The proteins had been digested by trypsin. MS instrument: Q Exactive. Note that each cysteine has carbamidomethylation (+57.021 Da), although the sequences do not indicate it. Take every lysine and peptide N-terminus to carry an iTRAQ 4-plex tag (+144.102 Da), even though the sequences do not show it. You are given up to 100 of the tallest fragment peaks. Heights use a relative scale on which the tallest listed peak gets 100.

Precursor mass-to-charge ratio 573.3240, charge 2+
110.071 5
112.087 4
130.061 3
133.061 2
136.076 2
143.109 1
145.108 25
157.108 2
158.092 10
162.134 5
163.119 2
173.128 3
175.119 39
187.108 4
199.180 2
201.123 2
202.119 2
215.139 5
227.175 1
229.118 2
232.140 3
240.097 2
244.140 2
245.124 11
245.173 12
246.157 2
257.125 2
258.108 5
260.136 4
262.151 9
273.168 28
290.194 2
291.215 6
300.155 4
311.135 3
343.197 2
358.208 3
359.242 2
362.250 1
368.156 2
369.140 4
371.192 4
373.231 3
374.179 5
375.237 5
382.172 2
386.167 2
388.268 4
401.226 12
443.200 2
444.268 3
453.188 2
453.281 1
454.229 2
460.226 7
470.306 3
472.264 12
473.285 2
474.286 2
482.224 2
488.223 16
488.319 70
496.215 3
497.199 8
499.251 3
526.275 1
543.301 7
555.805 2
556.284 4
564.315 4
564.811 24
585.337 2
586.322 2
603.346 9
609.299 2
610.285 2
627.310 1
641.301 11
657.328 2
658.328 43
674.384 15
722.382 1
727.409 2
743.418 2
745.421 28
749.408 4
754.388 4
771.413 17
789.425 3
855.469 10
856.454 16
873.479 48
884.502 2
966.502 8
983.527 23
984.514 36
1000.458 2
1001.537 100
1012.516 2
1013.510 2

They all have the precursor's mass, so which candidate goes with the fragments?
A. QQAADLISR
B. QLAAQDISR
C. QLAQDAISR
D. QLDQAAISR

Final answer: A, QQAADLISR.

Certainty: 99%
Fragment annotation: 112.087: R-17 immonium, 145.108: intact tag, 157.108: y1-18, 158.092: y1-17, 173.128: internal IS-28, 175.119: y1, 199.180: internal LI-28, 201.123: internal IS, 227.175: internal LI, 229.118: internal DL, 244.140: y2-18, 245.124: y2-17, 245.173: a1, 258.108: internal AAD, 262.151: y2, 273.168: b1, 300.155: internal ADL, 358.208: y3-17, 371.192: internal AADL, 373.231: a2, 375.237: y3, 386.167: internal QAAD, 401.226: b2, 444.268: a3, 470.306: y4-18, 472.264: b3, 488.319: y4, 526.275: b4-17, 543.301: b4, 564.315: precursor-18^2+, 564.811: precursor-17^2+, 585.337: y5-18, 586.322: y5-17, 603.346: y5, 641.301: b5-17, 658.328: b5, 674.384: y6, 727.409: y7-18, 743.418: a6, 745.421: y7, 754.388: b6-17, 771.413: b6, 855.469: y8-18, 856.454: y8-17, 873.479: y8, 884.502: b7